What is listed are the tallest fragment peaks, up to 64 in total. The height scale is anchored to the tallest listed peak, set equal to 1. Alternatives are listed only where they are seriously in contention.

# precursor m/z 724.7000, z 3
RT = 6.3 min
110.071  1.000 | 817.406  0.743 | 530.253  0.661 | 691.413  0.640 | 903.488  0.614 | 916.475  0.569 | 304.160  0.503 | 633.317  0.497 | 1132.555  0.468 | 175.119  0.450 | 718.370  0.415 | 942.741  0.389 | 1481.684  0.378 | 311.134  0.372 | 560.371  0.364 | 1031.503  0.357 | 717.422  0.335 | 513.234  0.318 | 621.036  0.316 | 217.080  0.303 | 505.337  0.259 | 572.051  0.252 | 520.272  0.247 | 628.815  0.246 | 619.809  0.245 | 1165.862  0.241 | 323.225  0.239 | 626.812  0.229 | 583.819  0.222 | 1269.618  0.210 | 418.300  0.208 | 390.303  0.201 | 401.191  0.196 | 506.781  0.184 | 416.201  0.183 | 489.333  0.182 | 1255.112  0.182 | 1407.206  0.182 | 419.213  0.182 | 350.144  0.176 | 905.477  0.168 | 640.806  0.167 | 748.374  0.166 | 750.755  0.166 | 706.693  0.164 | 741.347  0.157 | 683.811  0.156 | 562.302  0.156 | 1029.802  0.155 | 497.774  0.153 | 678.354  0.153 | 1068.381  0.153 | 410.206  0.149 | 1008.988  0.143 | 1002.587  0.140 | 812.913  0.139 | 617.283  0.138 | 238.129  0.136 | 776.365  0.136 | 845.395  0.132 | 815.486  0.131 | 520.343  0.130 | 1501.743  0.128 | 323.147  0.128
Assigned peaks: y1 +R = 175.119 | y2 +E = 304.160 | y4 +PE = 530.253 | y5 +S = 617.283 | y7 +SL = 817.406 | y8 +V = 916.475 | y9 +D = 1031.503 | y10 +T = 1132.555 | y11 +H = 1269.618 | y13 +PD = 1481.684 | y13^2 = 741.347 | b1 +[+304.2071]-L = 418.300 | b2 +A = 489.333 | b3 +A = 560.371 | b4 +M = 691.413 | b6 +PD = 903.488 | b9^2 +HTD = 628.815 | b10^2 +V = 678.354 | y4-NH3 = 513.234 | y12-H2O^2 = 683.811 | b8-H2O^2 = 562.302 | b9-H2O^2 = 619.809 | b13-H2O^2 = 812.913 | a1 = 390.303 | internal TD = 217.080 | internal PDH = 350.144 | imm(H) = 110.071
Peptide: [+304.2071]-LAAMPDHTDVSLSPEER [secure, 99%]
Modifications: a TMTpro tag on the N-terminus
Formula: C86[13C]7H151N23[15N]2O32S
Mass error: -3.3 ppm
Share of listed intensity explained: 56%
Bonds covered: 13 of 16
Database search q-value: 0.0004
Protein: AMSH-like protease (STAMBPL1, Q96FJ0)
Organism: Homo sapiens

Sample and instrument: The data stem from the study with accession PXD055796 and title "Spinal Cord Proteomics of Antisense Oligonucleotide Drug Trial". The sample was obtained from Homo sapiens. Experimental condition: run type: fraction series; material: spinal cord tissue; extract: high-pH reversed-phase peptide fraction; fraction: 57. The protein sample was treated with trypsin for digestion. Setup: Orbitrap Astral, HCD.